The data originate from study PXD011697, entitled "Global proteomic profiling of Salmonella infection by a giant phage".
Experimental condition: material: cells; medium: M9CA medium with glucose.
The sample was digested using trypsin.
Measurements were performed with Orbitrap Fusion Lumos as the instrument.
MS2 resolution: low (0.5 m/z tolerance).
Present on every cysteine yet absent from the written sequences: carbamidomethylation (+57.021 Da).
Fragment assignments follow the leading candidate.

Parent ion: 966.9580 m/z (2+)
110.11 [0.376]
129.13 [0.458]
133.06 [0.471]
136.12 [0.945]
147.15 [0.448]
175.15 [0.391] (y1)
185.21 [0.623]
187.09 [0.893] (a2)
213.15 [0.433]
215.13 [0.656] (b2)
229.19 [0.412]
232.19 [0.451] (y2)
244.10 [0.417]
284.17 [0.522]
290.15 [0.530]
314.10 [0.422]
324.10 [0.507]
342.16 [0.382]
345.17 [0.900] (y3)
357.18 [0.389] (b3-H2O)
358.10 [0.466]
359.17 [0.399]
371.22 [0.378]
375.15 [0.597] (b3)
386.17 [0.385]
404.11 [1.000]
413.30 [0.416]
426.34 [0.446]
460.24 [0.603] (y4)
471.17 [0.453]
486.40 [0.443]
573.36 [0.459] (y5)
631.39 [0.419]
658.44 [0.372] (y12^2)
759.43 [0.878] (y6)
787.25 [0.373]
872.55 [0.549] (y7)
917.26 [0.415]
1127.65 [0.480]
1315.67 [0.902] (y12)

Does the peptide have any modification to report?
No reportable modification.

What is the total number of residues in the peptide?
The peptide has 17 residues.

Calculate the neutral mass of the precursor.
Computed: 1931.901 Da. Method: (m/z − 1.00728) × 2.

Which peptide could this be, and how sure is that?
DVCENPASSTLWLDIGR, 99%

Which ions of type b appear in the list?
b2 and b3.

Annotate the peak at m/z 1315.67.
Peak at m/z 1315.67, assigned y12: the last 12 residues (PASSTLWLDIGR), charge 1+.

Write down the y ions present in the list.
y1, y2, y3, y4, y5, y6, y7 and y12.

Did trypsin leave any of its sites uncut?
None present.